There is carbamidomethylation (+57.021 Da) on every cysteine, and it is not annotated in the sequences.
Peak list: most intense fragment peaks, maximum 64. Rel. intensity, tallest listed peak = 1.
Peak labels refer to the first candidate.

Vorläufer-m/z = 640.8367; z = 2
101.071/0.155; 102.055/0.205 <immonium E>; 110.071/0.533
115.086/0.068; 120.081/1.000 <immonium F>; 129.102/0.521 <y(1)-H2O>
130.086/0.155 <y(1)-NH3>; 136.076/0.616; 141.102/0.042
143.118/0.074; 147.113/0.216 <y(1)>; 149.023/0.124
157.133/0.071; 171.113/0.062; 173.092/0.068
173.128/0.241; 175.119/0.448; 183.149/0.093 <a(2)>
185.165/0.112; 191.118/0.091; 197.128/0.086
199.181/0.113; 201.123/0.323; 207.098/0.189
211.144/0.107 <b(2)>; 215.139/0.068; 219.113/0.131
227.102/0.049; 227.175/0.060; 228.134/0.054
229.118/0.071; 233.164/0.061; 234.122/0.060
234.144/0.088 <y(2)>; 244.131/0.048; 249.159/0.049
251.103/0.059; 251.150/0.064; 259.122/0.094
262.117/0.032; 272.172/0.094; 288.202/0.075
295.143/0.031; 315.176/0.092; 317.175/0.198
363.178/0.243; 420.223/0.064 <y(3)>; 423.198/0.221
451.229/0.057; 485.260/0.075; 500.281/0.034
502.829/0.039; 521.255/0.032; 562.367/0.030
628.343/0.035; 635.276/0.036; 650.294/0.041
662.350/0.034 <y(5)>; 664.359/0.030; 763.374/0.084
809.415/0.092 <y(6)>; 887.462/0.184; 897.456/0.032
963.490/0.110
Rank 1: IPNFFELWSK (high, 99%)
Mods: none
Precursor mass error: -1.0 ppm
Backbone bonds with an ion: 6 of 9
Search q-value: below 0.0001
Precursor neutral mass: 1279.659 Da
Residues whose order the peaks leave open: I1-P2, N3-F4, E6-L7

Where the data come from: The origin of the sample is Schistosoma mansoni. Recorded for this sample: material: male posterior third (back end); time: adult, 45 days after mouse infection; sex: male. The peptides come from proteins digested with trypsin.